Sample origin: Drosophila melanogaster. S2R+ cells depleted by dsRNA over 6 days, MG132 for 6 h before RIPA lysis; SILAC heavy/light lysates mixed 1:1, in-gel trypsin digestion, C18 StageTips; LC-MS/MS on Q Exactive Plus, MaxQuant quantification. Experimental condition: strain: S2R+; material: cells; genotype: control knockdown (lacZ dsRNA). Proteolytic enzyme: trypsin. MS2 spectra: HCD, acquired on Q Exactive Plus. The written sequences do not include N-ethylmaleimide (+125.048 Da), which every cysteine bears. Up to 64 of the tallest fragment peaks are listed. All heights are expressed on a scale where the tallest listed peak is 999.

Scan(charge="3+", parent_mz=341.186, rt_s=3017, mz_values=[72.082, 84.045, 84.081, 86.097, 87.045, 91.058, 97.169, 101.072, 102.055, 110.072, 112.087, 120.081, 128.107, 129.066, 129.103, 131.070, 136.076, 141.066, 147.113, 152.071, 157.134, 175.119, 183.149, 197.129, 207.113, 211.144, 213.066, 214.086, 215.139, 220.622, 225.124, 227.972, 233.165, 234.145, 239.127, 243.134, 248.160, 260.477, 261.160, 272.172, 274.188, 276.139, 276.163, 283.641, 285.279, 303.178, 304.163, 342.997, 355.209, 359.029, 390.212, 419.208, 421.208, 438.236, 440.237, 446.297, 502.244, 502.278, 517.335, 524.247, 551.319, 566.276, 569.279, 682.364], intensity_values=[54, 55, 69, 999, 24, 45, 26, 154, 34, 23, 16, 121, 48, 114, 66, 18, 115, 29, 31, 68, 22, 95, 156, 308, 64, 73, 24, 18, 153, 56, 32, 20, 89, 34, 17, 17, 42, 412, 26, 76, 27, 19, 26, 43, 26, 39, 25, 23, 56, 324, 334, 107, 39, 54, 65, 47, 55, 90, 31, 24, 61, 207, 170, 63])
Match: ELPLEHQR, 0.99
Modifications: none
Calculated monoisotopic mass: 1020.5352 Da
Explained intensity: 48%
Backbone bonds with an ion: 6 of 7
Taxon: Drosophila melanogaster
Residues the ladder does not order: E1-L2
Ion assignments:
84.045	immonium E-H2O
86.097	immonium L/I
101.072	immonium Q
102.055	a1
110.072	immonium H
112.087	immonium R-NH3
175.119	y1
215.139	a2
220.622	y3²⁺
225.124	b2-H2O
243.134	b2
260.477	y6³⁺
276.139	y4-H2O²⁺
303.178	y2
390.212	y6²⁺
438.236	y7-NH3²⁺
440.237	y3
569.279	y4
682.364	y5